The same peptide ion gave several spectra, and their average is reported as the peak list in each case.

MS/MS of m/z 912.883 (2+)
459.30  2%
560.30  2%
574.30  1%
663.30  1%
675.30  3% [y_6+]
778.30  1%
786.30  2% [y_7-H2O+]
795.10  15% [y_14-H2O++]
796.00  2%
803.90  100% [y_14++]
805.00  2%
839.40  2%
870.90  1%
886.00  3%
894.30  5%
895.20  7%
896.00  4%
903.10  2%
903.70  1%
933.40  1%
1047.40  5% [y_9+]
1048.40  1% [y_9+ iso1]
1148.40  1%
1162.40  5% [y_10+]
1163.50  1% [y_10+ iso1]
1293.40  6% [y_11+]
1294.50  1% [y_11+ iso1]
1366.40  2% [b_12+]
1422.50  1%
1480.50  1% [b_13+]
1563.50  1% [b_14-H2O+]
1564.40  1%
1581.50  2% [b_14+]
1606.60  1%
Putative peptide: FAPSEMDNEETDNTPK
Probability: 99%
Could also be: n/a
Modified residues: none; Formula: C75H113N19O32S; Intensity explained: 77%; Cleavages seen: 8 of 15

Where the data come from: The sample comes from Rattus norvegicus. Fragmentation method: CID. Expect fragment mass errors of up to 0.5 m/z.